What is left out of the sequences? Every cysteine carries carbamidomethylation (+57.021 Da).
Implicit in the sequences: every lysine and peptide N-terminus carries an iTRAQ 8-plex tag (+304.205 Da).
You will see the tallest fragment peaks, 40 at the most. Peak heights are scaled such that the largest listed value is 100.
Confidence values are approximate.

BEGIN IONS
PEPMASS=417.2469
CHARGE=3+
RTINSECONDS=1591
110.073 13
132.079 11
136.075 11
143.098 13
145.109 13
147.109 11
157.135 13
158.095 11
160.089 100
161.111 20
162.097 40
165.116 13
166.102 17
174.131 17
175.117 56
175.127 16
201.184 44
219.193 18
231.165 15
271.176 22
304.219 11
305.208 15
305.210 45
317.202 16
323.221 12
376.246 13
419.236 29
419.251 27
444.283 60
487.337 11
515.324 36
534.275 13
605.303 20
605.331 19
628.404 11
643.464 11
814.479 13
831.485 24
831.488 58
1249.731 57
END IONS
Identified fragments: 831.488: b(5), 1249.731: prec, 175.117: y(1), 305.210: whole tag, 515.324: b(2)-NH3, 419.251: y(3), 271.176: y(2)-NH3, 605.303: y(5), 231.165: b(1) 2+, 534.275: y(4), 814.479: b(5)-NH3, 323.221: b(3) 2+, 158.095: y(1)-NH3, 628.404: b(3)-NH3
Matches:
1. RAIADMLR: 0.99
Mods: only the fixed ones
Formula: C46[13C]7H96N17[15N]O14S
Calculated mass: 1248.7279 Da
Matched intensity: 40%
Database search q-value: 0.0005
Observed mass: 1248.719 Da
Stretches of unproven order: A2-I3, M6-L7

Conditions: Species: Mus musculus. Enzymatic digestion was performed using trypsin. Mass spectrometer: TripleTOF 5600.